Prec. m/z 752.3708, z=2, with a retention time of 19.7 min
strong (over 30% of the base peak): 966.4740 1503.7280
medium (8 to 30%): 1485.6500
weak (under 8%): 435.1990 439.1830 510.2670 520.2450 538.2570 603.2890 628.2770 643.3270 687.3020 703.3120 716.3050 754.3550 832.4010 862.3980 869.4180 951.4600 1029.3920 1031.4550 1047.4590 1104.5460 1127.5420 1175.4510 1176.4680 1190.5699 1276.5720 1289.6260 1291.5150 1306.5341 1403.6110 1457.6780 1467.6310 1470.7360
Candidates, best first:
1. DVVSHPPEGPWQR (prob. 90%)
Modifications: none | Molecular formula: C67H98N20O20 | Error: +0.3 ppm | Explained intensity: 76% | Backbone bonds with an ion: 5 of 12 | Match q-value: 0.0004 | Source protein: DNA polymerase delta catalytic subunit (POLD1, P28340) | Residues: 294-306 | Organism: Homo sapiens | Precursor neutral mass: 1502.727 Da | Residues whose order the peaks leave open: D1-V2, S4-H5, P7-E8, G9-R13
Matched peaks: y5 at 643.3270 | y7 at 869.4180 | y8 at 966.4740 | y10 at 1190.5699 | y11 at 1289.6260 | b5 at 538.2570 | y6-18 at 754.3550 | b5-18 at 520.2450 | a5 at 510.2670 | p at 1503.7280

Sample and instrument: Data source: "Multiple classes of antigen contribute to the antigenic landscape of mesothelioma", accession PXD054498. Organism: Homo sapiens. Sample details: material: pleural effusion cells; clinical group: epithelioid malignant pleural mesothelioma; extract: HLA class I peptides (W6/32 immunoprecipitation). A protease was not used on the sample before the peptides were measured. Acquisition was done on Bruker Daltonics timsTOF series.